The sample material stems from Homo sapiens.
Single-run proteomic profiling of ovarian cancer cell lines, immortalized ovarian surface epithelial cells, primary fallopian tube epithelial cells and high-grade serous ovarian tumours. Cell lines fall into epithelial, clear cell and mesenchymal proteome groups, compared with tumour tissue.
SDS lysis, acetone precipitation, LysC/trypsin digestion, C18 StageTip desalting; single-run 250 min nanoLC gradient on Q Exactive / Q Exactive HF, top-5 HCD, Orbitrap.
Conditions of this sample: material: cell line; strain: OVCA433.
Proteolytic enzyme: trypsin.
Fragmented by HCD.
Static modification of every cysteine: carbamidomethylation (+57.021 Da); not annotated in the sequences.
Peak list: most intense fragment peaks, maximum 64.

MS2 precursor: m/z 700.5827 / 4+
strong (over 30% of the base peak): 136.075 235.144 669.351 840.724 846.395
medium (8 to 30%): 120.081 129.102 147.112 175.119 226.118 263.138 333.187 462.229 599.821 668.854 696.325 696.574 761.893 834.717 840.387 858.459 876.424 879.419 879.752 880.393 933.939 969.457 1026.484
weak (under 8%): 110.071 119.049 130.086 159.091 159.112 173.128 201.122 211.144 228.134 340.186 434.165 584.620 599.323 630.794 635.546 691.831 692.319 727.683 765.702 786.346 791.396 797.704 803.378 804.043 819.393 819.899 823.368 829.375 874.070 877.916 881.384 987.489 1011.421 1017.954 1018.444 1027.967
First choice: YVENNKNADNDWFRLESNKEGTR
Conf.: 99%
Chemical formula: C119H179N37O42
Bonds covered: 13 of 22
Neutral mass: 2798.302 Da
Marked peaks: 120.081: F immonium; 136.075: Y immonium; 159.091: W immonium; 175.119: y1; 235.144: a2; 263.138: b2; 333.187: y3; 462.229: y4; 584.620: y14 3+; 668.854: y11 2+; 696.325: prec-NH3 4+; 696.574: prec-NH3 4+ 13C; 761.893: y12 2+; 791.396: y7; 803.378: y20 3+; 846.395: y21 3+; 876.424: y14 2+; 879.419: y22 3+; 879.752: y22 3+ 13C; 933.939: y15 2+; 969.457: y16 2+; 1017.954: y17-NH3 2+; 1026.484: y17 2+